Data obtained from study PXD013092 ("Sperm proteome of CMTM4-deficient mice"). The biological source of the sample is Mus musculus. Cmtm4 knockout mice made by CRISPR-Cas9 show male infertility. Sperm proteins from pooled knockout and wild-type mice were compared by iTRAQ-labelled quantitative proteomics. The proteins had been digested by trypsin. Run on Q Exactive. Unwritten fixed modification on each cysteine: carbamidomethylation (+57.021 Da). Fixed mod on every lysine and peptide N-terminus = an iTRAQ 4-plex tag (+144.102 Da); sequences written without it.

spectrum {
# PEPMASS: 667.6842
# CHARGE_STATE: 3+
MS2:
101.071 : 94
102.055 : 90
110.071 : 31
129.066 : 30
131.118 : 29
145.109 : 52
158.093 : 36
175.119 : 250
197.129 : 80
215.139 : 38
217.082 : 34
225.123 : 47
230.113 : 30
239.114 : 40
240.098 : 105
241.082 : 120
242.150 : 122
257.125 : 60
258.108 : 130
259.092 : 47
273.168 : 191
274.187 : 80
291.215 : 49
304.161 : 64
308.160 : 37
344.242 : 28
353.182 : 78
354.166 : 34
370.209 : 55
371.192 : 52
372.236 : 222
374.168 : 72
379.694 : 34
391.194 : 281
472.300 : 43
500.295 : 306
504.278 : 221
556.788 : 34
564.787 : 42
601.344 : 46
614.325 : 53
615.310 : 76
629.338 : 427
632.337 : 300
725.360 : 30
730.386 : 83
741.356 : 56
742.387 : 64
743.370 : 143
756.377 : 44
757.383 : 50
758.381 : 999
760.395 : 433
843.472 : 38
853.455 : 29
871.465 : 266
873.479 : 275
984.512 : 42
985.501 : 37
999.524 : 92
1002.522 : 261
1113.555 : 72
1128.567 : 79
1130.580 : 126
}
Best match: QVQEEIQELQQISER
Match confidence: secure, 99%
Formula: C81[13C]3H141N24[15N]O31 | Calculated monoisotopic mass: 2000.0296 Da | Precursor mass error: +0.6 ppm | Intensity explained: 91% | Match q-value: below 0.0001 | Protein's organism: Mus musculus | Neutral mass: 2000.031 Da
Explained peaks: 175.12 = y1, 304.16 = y2, 391.19 = y3, 504.28 = y4, 632.34 = y5, 760.40 = y6, 873.48 = y7, 1002.52 = y8, 1130.58 = y9, 273.17 = b1, 372.24 = b2, 500.30 = b3, 629.34 = b4, 758.38 = b5, 871.47 = b6, 999.52 = b7, 1128.57 = b8, 158.09 = y1-NH3, 374.17 = y3-NH3, 614.33 = y5-H2O, 615.31 = y5-NH3, 308.16 = y5-NH3²⁺, 742.39 = y6-H2O, 743.37 = y6-NH3, 984.51 = y8-H2O, 985.50 = y8-NH3, 1113.56 = y9-NH3, 556.79 = y9-H2O²⁺, 741.36 = b5-NH3, 853.46 = b6-H2O, 344.24 = a2, 472.30 = a3, 601.34 = a4, 730.39 = a5, 843.47 = a6, 217.08 = int SE, 230.11 = int QE-CO, 240.10 = int QE-H2O, 241.08 = int EE-H2O, 242.15 = int IQ, 257.13 = int QQ, 258.11 = int QE, 259.09 = int EE, 353.18 = int EIQ-H2O, 370.21 = int LQQ, 371.19 = int EIQ, 101.07 = imm Q, 102.06 = imm E, 145.11 = whole tag